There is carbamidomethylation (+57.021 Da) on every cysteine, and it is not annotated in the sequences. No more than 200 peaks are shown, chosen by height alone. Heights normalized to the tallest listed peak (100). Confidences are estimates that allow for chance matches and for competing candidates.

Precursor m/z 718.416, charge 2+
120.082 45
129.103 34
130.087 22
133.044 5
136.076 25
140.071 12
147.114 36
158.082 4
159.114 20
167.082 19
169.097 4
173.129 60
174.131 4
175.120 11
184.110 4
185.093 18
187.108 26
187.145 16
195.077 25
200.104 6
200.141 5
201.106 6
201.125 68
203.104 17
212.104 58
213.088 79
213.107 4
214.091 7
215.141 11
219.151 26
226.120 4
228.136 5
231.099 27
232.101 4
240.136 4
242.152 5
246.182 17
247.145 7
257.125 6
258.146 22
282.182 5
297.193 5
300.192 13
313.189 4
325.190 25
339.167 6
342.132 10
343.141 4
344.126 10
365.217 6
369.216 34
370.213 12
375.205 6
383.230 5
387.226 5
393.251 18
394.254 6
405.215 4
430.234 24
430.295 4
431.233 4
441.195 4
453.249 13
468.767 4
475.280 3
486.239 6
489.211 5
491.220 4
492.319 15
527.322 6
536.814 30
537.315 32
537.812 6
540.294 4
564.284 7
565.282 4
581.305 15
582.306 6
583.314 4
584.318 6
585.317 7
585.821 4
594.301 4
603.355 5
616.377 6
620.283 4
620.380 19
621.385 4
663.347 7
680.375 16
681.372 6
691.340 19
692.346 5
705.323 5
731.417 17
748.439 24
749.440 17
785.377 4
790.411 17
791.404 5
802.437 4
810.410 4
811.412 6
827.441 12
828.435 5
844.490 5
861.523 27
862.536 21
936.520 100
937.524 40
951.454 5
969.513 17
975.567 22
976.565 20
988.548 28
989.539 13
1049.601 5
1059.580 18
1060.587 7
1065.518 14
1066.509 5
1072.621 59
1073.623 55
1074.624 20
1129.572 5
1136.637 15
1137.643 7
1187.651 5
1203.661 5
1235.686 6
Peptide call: TVVSIPN[Ammonia-loss]GPSALAVK - very weak, 35%; alternatively none of these - moderate, 65%
Precursor neutral mass: 1434.817 Da
Ion assignments:
936.52 y10
201.13 b2
173.13 a2
937.52 y10 isotope
147.11 y1
129.10 y1-H2O
369.22 b4-H2O
130.09 y1-NH3
246.18 y2
1136.64 y12
300.19 b3
1137.64 y12 isotope
1235.69 y13
387.23 b4
1049.60 y11
282.18 b3-H2O
468.77 y10++
174.13 a2 isotope

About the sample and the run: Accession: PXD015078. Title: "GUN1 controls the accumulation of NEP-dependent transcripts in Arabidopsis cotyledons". Derived from Arabidopsis thaliana. Recorded for this sample: strain: Col-0; genotype: wild type; material: seedlings (cotyledons); treatment: none (no lincomycin); time: 6 days after sowing; extract: soluble protein fraction. Proteins were cut into peptides with trypsin. Source instrument: Q Exactive.